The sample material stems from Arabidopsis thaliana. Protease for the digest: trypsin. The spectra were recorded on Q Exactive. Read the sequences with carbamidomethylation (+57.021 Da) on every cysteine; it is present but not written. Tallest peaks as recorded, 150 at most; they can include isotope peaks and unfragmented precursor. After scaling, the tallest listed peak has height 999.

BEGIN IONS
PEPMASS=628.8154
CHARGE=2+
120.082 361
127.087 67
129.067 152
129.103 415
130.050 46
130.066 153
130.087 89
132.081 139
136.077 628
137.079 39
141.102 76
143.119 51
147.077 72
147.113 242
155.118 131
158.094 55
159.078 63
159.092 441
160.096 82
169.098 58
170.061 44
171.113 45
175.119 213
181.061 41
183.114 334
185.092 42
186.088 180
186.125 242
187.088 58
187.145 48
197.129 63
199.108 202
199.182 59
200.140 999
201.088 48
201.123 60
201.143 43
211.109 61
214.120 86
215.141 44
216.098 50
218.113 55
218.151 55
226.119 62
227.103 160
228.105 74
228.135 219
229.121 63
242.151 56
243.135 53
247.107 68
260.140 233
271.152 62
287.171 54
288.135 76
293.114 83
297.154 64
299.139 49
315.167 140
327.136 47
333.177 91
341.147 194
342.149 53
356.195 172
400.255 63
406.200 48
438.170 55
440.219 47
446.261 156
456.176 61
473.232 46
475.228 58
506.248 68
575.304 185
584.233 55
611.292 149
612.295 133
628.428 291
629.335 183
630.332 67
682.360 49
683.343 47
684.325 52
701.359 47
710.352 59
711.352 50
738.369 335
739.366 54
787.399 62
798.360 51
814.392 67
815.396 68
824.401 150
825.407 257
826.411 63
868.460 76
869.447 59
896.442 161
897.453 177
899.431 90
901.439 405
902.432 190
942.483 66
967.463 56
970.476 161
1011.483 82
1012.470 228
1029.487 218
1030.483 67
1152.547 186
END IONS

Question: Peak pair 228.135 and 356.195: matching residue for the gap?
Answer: They sit 128.060 apart, and that matches glutamine (Q) (residue mass 128.059).

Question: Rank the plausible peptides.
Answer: {"NLQYYEIS(fo)AK": 0.90}

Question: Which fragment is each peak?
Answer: 129.103: y1-18; 130.087: y1-17; 136.077: imm(Y); 137.079: imm(Y) 13C; 147.113: y1; 200.140: a2; 201.123: y2-17; 201.143: a2 13C; 211.109: b2-17; 218.151: y2; 228.135: b2; 315.167: y3-18; 333.177: y3; 356.195: b3; 406.200: internal-YEI; 438.170: internal-YYE-18; 446.261: y4; 456.176: internal-YYE; 506.248: y8-18^2; 575.304: y5; 584.233: internal-QYYE; 738.369: y6; 739.366: y6 13C; 901.439: y7; 1011.483: y8-18; 1012.470: y8-17; 1029.487: y8; 1030.483: y8 13C

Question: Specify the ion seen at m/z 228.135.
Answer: m/z 228.135 represents b2, namely the first 2 residues (NL), charge 1+.

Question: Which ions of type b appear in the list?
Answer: b2 and b3.

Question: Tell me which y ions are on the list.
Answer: y1, y2, y3, y4, y5, y6, y7 and y8.

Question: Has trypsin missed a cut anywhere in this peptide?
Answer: Missed sites: 0.